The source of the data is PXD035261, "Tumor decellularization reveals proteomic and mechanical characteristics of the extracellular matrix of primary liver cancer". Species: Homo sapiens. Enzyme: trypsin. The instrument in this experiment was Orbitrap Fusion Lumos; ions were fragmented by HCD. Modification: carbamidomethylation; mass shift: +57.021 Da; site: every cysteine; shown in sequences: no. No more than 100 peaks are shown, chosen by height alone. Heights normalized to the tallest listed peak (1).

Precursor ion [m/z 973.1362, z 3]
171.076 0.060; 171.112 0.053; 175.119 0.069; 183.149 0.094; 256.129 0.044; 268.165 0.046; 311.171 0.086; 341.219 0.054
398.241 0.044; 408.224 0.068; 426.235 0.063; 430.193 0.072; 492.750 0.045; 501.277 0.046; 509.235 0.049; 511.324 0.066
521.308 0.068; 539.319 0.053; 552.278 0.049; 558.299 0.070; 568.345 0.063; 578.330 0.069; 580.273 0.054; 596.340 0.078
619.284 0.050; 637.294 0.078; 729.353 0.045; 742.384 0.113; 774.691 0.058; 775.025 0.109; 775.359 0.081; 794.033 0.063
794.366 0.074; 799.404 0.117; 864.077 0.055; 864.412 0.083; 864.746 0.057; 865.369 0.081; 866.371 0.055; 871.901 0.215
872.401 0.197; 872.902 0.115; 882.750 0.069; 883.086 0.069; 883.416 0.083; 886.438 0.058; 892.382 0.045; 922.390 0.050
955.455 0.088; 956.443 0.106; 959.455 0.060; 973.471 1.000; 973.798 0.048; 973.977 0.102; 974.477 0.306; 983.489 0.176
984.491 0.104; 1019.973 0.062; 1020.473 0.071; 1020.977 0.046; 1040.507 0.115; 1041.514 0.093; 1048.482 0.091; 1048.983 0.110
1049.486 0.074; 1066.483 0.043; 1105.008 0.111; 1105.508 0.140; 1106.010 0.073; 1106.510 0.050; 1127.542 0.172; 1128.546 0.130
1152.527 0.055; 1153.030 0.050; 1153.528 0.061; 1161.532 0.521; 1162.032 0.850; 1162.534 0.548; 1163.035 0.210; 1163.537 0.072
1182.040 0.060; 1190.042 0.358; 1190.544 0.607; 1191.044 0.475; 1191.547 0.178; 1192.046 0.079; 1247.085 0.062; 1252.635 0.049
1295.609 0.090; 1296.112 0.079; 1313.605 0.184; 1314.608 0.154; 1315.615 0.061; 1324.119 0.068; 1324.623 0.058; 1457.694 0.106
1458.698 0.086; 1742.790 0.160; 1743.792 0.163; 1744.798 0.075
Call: unassigned
Measured neutral mass: 2916.387 Da